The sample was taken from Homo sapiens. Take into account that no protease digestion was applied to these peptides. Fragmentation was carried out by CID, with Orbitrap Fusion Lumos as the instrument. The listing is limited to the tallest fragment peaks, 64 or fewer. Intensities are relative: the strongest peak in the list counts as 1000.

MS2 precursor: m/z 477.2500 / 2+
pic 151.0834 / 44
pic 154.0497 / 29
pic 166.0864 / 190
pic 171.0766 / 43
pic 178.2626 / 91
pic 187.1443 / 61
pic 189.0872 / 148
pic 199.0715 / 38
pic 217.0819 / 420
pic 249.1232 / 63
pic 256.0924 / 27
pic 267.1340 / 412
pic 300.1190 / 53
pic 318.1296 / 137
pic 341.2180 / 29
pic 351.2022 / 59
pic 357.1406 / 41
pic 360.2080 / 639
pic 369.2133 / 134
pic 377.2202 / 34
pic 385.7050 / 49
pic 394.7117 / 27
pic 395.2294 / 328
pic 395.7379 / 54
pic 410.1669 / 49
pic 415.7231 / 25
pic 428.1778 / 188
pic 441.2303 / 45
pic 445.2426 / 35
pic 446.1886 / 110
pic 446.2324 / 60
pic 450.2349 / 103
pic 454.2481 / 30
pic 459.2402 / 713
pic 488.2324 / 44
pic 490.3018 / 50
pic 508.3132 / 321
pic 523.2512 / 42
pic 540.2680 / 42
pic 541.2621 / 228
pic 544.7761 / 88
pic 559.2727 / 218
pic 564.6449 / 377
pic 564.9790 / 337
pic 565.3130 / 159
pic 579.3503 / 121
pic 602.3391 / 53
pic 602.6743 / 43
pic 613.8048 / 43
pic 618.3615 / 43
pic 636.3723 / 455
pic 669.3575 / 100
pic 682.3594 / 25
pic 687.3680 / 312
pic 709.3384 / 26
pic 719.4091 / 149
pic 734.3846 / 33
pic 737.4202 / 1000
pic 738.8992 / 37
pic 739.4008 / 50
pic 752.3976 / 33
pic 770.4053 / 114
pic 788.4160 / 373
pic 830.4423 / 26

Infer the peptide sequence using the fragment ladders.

The precursor at m/z 477.2500, charge 2+, has a neutral mass of 952.485 Da.

y series read C-terminus first; origin at water plus a proton (19.018):
y1 166.0864: +147.0686 = F
y2 267.1340: +101.0476 = T
y3 395.2294: +128.0954 = K
y4 508.3132: +113.0838 = L/I
y5 579.3503: +71.0371 = A
y6 636.3723: +57.0220 = G
y7 737.4202: +101.0479 = T
The whole peptide (MH+) lies 216.07 above the last y ion, matching maybe D + T, or E + S; order not shown

b ions, from the N-terminus, starting at a proton (1.007):
b2 217.0819: +216.0746 = maybe C + L/I, or D + T, or E + S; order not shown
b3 318.1296: +101.0477 = T
b 446.1886: +128.0590 = maybe Q, or A + G; order not shown
b 559.2727: +113.0841 = L/I
b 687.3680: +128.0953 = K
b 788.4160: +101.0480 = T
From the last b ion to the whole peptide (MH+ - H2O): 147.07 = F

These singly charged ions give only part of the sequence: <216.0746>TGALKTF. Mass does not tell L from I, so L stands for either.

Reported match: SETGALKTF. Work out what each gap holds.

216.0746 Da is SE, whose residues add up to 216.075.
Its calculated mass is 952.487 Da, and the precursor gives 952.485.

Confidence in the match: almost certain, 99%
Identified fragments: 737.42 (y7), 360.21 (y7-H2O²⁺), 636.37 (y6), 217.08 (b2), 267.13 (y2), 788.42 (b8), 395.23 (y3), 508.31 (y4), 687.37 (b7), 541.26 (b6-H2O), 559.27 (b6), 166.09 (y1), 428.18 (b5-H2O), 719.41 (y7-H2O), 189.09 (a2), 318.13 (b3), 369.21 (y7²⁺), 579.35 (y5), 770.41 (b8-H2O), 446.19 (b5), 669.36 (b7-H2O), 249.12 (y2-H2O), 300.12 (b3-H2O), 490.30 (y4-H2O), 385.71 (b8-H2O²⁺), 618.36 (y6-H2O), 357.14 (b4-H2O), 199.07 (b2-H2O), 377.22 (y3-H2O), 394.71 (b8²⁺)